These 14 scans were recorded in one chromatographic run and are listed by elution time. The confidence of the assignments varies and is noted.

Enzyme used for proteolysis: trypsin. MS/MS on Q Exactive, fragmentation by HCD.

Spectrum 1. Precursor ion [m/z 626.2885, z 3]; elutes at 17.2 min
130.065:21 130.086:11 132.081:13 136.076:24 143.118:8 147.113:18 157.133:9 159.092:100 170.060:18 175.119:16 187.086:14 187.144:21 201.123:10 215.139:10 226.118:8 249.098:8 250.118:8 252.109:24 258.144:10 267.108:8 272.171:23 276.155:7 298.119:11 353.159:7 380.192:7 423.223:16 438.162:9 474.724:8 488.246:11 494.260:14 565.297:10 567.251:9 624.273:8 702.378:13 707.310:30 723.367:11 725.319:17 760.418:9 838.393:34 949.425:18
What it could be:
1. HNTVDGTWQN[Deamidated]GTAAFEK, 0.99
Intensity explained: 58%
Marked peaks:
| m/z | ion |
|---|---|
| 147.113 | y1 |
| 276.155 | y2 |
| 423.223 | y3 |
| 494.260 | y4 |
| 565.297 | y5 |
| 723.367 | y7 |
| 838.393 | y8 |
| 252.109 | b2 |
| 353.159 | b3 |
| 567.251 | b5 |
| 624.273 | b6 |
| 725.319 | b7 |
| 130.086 | y1-NH3 |
| 258.144 | y2-H2O |
| 949.425 | y9-NH3 |
| 474.724 | y9-H2O^2 |
| 707.310 | b7-H2O |
| 201.123 | internal TV |
| 159.092 | immonium W |

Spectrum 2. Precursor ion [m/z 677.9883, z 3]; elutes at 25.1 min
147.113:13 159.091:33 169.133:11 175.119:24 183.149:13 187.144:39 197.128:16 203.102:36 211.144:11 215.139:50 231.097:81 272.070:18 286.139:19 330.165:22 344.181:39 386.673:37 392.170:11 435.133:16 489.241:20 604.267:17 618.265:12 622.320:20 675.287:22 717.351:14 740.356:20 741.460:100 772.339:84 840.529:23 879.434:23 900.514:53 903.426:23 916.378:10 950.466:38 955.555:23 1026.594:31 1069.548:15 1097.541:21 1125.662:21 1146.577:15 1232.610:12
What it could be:
1. AEEHGYTQVLWLDGQER picked at isotope +1, 0.90
Intensity explained: 15%
Marked peaks:
| m/z | ion |
|---|---|
| 175.119 | y1 |
| 489.241 | y4 |
| 604.267 | y5 |
| 717.351 | y6 |
| 903.426 | y7 |
| 622.320 | y10^2 |
| 916.378 | b8 |
| 159.091 | immonium W |

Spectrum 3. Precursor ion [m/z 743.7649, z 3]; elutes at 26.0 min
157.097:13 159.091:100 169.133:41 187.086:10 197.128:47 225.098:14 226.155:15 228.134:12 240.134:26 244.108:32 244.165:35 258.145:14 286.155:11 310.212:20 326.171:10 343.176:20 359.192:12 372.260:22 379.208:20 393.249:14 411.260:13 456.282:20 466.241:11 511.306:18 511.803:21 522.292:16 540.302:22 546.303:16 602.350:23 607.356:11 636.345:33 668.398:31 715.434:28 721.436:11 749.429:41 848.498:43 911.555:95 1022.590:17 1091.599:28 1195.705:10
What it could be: no peptide assigned

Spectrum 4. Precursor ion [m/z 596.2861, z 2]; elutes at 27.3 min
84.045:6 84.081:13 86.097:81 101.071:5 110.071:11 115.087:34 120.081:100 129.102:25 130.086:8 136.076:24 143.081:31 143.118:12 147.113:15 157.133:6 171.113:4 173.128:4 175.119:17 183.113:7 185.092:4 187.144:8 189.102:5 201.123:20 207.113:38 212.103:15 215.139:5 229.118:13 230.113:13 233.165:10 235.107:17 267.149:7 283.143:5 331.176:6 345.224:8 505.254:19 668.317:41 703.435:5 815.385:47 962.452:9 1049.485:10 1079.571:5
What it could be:
1. AASFFYC[Carbamidomethyl]GLR, 0.75
Marked peaks:
| m/z | ion |
|---|---|
| 175.119 | y1 |
| 345.224 | y3 |
| 505.254 | y4 |
| 668.317 | y5 |
| 815.385 | y6 |
| 962.452 | y7 |
| 1049.485 | y8 |
| 143.081 | b2 |
| 230.113 | b3 |
| 212.103 | b3-H2O |
| 115.087 | a2 |
| 143.118 | internal GL-CO |
| 171.113 | internal GL |
| 207.113 | internal SF-CO |
| 235.107 | internal SF |
| 86.097 | immonium L/I |
| 120.081 | immonium F |
| 136.076 | immonium Y |

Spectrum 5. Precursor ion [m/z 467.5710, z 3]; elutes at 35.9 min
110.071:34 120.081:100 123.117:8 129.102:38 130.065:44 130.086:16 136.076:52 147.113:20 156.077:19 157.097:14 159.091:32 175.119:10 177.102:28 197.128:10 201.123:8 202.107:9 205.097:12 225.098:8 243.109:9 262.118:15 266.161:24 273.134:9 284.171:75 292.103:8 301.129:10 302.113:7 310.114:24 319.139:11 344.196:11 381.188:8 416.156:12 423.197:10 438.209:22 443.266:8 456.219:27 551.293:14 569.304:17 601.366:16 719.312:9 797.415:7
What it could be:
1. VGFNWDILGN[Deamidated]HK, 0.98
Intensity explained: 71%
Marked peaks:
| m/z | ion |
|---|---|
| 147.113 | y1 |
| 284.171 | y2 |
| 456.219 | y4 |
| 569.304 | y5 |
| 797.415 | y7 |
| 157.097 | b2 |
| 719.312 | b6 |
| 130.086 | y1-NH3 |
| 266.161 | y2-H2O |
| 381.188 | y3-H2O |
| 438.209 | y4-H2O |
| 129.102 | a2 |
| 177.102 | internal GF-CO |
| 205.097 | internal GF |
| 262.118 | internal FN |
| 273.134 | internal NW-CO |
| 301.129 | internal NW |
| 302.113 | internal WD |
| 310.114 | internal GN[Deamidated]H |
| 319.139 | internal GFN |
| 416.156 | internal NWD |
| 423.197 | internal LGN[Deamidated]H |
| 110.071 | immonium H |
| 120.081 | immonium F |
| 159.091 | immonium W |

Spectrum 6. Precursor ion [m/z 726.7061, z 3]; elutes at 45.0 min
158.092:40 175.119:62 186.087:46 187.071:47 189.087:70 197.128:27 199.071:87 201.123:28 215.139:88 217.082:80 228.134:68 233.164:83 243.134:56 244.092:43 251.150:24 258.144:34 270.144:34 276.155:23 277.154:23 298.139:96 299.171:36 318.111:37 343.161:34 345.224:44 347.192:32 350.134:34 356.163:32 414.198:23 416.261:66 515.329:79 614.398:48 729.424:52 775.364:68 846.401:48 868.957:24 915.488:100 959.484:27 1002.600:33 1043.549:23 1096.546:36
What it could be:
1. LFNGEYLINAQGEDVVAGIR, 0.90
Intensity explained: 39%
Marked peaks:
| m/z | ion |
|---|---|
| 175.119 | y1 |
| 345.224 | y3 |
| 416.261 | y4 |
| 515.329 | y5 |
| 614.398 | y6 |
| 729.424 | y7 |
| 915.488 | y9 |
| 1043.549 | y10 |
| 959.484 | y18^2 |
| 158.092 | y1-NH3 |
| 233.164 | a2 |
| 228.134 | internal VAG |
| 299.171 | internal INA |
| 350.134 | internal GEY |

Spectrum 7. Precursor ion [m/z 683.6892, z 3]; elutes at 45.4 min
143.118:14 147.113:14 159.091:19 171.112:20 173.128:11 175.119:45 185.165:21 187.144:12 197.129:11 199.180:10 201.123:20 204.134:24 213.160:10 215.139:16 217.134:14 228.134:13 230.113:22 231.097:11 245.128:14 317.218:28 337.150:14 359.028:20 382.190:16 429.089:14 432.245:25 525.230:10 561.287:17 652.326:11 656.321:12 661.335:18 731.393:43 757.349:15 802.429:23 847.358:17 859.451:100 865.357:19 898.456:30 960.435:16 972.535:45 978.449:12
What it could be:
1. SQSAFSE[Methyl]GGLVIGAGLEDLGK, 0.35
Marked peaks:
| m/z | ion |
|---|---|
| 147.113 | y1 |
| 204.134 | y2 |
| 317.218 | y3 |
| 432.245 | y4 |
| 561.287 | y5 |
| 731.393 | y7 |
| 802.429 | y8 |
| 859.451 | y9 |
| 972.535 | y10 |
| 978.449 | b10 |
| 847.358 | b9-H2O |
| 960.435 | b10-H2O |
| 143.118 | internal GL-CO |
| 171.112 | internal GL |
| 185.165 | internal LV-CO |
| 213.160 | internal LV |
| 228.134 | internal GGL |
| 231.097 | internal SE[Methyl] |

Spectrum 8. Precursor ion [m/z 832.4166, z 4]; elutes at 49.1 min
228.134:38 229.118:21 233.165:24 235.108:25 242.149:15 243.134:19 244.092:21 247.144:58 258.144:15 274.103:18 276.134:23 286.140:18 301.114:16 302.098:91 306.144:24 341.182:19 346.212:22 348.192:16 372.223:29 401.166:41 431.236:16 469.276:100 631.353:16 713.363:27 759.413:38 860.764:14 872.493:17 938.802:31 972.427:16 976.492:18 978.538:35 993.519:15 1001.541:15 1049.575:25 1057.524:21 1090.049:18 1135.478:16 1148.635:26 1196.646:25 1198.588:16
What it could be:
1. N[Deamidated]GEVIAYAISEHIEFAGVHSGDATIQFPPQK, 0.55
Marked peaks:
| m/z | ion |
|---|---|
| 372.223 | y3 |
| 469.276 | y4 |
| 713.363 | y13^2 |
| 1090.049 | y20^2 |
| 302.098 | b3 |
| 401.166 | b4 |
| 258.144 | y2-NH3 |
| 274.103 | a3 |
| 228.134 | internal AGV |
| 244.092 | internal GDA |
| 276.134 | internal FAG |
| 286.140 | internal GEV |
| 306.144 | internal AYA |
| 348.192 | internal IAY |

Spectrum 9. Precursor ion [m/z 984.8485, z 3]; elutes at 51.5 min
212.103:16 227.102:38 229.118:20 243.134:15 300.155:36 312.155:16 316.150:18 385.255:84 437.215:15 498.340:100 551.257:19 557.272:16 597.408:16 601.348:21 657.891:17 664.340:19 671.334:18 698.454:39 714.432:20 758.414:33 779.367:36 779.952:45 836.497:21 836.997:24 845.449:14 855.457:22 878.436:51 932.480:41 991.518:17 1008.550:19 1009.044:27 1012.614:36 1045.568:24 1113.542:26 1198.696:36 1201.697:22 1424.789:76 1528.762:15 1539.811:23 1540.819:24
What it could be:
1. AIDAGKDAIEEVTVDPEWSNLTVLPLR picked at isotope +1, 0.90
Intensity explained: 56%
Marked peaks:
| m/z | ion |
|---|---|
| 385.255 | y3 |
| 498.340 | y4 |
| 597.408 | y5 |
| 698.454 | y6 |
| 1012.614 | y9 |
| 1198.696 | y10 |
| 1424.789 | y12 |
| 1539.811 | y13 |
| 300.155 | b3 |
| 671.334 | b7 |
| 855.457 | b9 |
| 1113.542 | b11 |
| 557.272 | b11^2 |
| 227.102 | internal PE |
| 229.118 | internal ID |
| 243.134 | internal IE |
| 312.155 | internal VDP |
| 316.150 | internal TVD |
| 1540.819 | y13+i |

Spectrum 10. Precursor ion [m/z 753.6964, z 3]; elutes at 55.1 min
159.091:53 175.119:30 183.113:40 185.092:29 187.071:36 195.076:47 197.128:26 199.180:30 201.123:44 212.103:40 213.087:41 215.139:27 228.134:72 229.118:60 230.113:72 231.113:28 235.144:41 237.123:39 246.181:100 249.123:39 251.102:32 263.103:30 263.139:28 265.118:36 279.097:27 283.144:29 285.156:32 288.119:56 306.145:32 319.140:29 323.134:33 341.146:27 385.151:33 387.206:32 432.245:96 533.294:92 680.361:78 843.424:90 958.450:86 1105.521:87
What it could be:
1. INGFTYVETQFDYFTGEVK picked at isotope +1, 0.98
Intensity explained: 45%
Marked peaks:
| m/z | ion |
|---|---|
| 246.181 | y2 |
| 432.245 | y4 |
| 533.294 | y5 |
| 680.361 | y6 |
| 843.424 | y7 |
| 958.450 | y8 |
| 1105.521 | y9 |
| 228.134 | b2 |
| 285.156 | b3 |
| 288.119 | internal TGE |
| 306.145 | internal GFT |
| 319.140 | internal NGF |

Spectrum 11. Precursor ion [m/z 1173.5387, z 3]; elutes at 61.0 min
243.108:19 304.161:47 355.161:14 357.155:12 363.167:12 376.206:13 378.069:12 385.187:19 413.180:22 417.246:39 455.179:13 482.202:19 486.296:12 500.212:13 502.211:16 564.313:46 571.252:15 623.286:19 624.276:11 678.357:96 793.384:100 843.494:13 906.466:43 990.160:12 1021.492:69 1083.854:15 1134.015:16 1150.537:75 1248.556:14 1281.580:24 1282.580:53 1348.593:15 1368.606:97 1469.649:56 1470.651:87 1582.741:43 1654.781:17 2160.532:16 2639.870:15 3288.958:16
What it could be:
1. FSQM[Oxidation]LTNN[Deamidated]GINQPEWSALTSMEDIDNFIER picked at isotope +1, 0.60
2. FSQM[Oxidation]LTN[Deamidated]NGINQPEWSALTSMEDIDNFIER picked at isotope +1, 0.10
3. FSQM[Oxidation]LTNNGIN[Deamidated]QPEWSALTSMEDIDNFIER picked at isotope +1, 0.10
4. FSQM[Oxidation]LTNNGINQPEWSALTSMEDIDNFIER picked at isotope +2, 0.05
Marked peaks under the best match:
| m/z | ion |
|---|---|
| 304.161 | y2 |
| 417.246 | y3 |
| 564.313 | y4 |
| 678.357 | y5 |
| 793.384 | y6 |
| 906.466 | y7 |
| 1021.492 | y8 |
| 1150.537 | y9 |
| 1281.580 | y10 |
| 1368.606 | y11 |
| 1469.649 | y12 |
| 1582.741 | y13 |
| 363.167 | b3 |
| 623.286 | b5 |
| 1348.593 | b12-NH3 |
| 243.108 | internal NQ |
| 355.161 | internal QPE |
| 413.180 | internal PEW |
| 500.212 | internal PEWS |
| 571.252 | internal PEWSA |
| 1282.580 | y10+i |
| 1470.651 | y12+i |

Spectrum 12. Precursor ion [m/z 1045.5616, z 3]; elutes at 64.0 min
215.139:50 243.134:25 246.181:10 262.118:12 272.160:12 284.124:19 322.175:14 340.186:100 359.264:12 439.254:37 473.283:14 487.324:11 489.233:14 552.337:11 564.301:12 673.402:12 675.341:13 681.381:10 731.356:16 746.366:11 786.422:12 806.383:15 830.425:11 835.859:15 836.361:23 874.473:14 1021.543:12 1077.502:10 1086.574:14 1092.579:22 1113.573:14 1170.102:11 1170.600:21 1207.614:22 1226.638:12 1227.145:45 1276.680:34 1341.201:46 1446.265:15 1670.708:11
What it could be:
1. ELPIEVINGRPGYIN[Deamidated]FLDAFNSWQLVK picked at isotope +1, 0.70
2. ELPIEVIN[Deamidated]GRPGYINFLDAFNSWQLVK picked at isotope +1, 0.15
Marked peaks under the best match:
| m/z | ion |
|---|---|
| 246.181 | y2 |
| 359.264 | y3 |
| 487.324 | y4 |
| 673.402 | y5 |
| 874.473 | y7 |
| 1021.543 | y8 |
| 1092.579 | y9 |
| 1207.614 | y10 |
| 1113.573 | y19^2 |
| 1170.600 | y20^2 |
| 1227.145 | y21^2 |
| 1276.680 | y22^2 |
| 1341.201 | y23^2 |
| 1446.265 | y25^2 |
| 243.134 | b2 |
| 340.186 | b3 |
| 681.381 | b6 |
| 322.175 | b3-H2O |
| 564.301 | b5-H2O |
| 215.139 | a2 |
| 262.118 | internal FN |
| 439.254 | internal PIEV |
| 552.337 | internal PIEVI |

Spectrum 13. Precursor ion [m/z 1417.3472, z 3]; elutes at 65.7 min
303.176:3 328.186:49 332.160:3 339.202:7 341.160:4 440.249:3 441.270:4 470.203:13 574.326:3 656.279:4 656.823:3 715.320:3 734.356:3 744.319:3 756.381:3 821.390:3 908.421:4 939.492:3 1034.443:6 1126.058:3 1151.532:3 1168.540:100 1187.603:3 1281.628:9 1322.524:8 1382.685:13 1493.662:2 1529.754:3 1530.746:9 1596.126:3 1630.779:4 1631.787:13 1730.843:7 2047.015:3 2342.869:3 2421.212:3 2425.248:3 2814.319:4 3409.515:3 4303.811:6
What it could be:
1. DLVIPGWEWSYQC[Carbamidomethyl]QPQITSTQVTFTIPYSSC[Carbamidomethyl]GTIQR picked at isotope +3, 0.60
2. DLVIPGWEWSYQC[Carbamidomethyl]Q[Deamidated]PQITSTQVTFTIPYSSC[Carbamidomethyl]GTIQR picked at isotope +2, 0.10
3. DLVIPGWEWSYQC[Carbamidomethyl]QPQITSTQ[Deamidated]VTFTIPYSSC[Carbamidomethyl]GTIQR picked at isotope +2, 0.10
4. DLVIPGWEWSYQC[Carbamidomethyl]QPQ[Deamidated]ITSTQVTFTIPYSSC[Carbamidomethyl]GTIQR picked at isotope +2, 0.05
Marked peaks under the best match:
| m/z | ion |
|---|---|
| 303.176 | y2 |
| 574.326 | y5 |
| 734.356 | y6 |
| 821.390 | y7 |
| 908.421 | y8 |
| 1168.540 | y10 |
| 1281.628 | y11 |
| 1382.685 | y12 |
| 1529.754 | y13 |
| 1630.779 | y14 |
| 328.186 | b3 |
| 441.270 | b4 |
| 1151.532 | y10-NH3 |
| 756.381 | y13-H2O^2 |
| 339.202 | internal PQI |
| 341.160 | internal PGW |
| 440.249 | internal PQIT |
| 470.203 | internal PGWE |
| 656.279 | internal PGWEW |
| 1530.746 | y13+i |
| 1631.787 | y14+i |

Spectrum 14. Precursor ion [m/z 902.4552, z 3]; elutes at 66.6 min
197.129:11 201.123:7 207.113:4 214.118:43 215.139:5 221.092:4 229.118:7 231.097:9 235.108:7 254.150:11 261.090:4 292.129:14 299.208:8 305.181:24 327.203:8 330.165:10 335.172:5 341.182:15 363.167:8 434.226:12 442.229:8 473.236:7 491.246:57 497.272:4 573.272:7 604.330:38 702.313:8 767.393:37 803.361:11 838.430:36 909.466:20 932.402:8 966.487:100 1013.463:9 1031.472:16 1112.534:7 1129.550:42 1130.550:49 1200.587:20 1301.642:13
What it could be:
1. GGVLDMETEIVSGLTAYGAAYIGEGTK picked at isotope +3, 0.95
2. GGVLDMETEVISGLTAYGAAYIGEGTK picked at isotope +3, 0.05
Intensity explained: 90%
Marked peaks under the best match:
| m/z | ion |
|---|---|
| 305.181 | y3 |
| 434.226 | y4 |
| 491.246 | y5 |
| 604.330 | y6 |
| 767.393 | y7 |
| 838.430 | y8 |
| 909.466 | y9 |
| 966.487 | y10 |
| 1129.550 | y11 |
| 1200.587 | y12 |
| 1301.642 | y13 |
| 214.118 | b3 |
| 327.203 | b4 |
| 442.229 | b5 |
| 573.272 | b6 |
| 702.313 | b7 |
| 803.361 | b8 |
| 932.402 | b9 |
| 473.236 | y5-H2O |
| 1112.534 | y11-NH3 |
| 299.208 | a4 |
| 197.129 | internal LT-H2O |
| 201.123 | internal LD-CO |
| 207.113 | internal AY-CO |
| 215.139 | internal LT |
| 221.092 | internal YG |
| 229.118 | internal LD |
| 231.097 | internal ET |
| 235.108 | internal AY |
| 261.090 | internal ME |
| 292.129 | internal AYG |
| 363.167 | internal AYGA |
| 1130.550 | y11+i |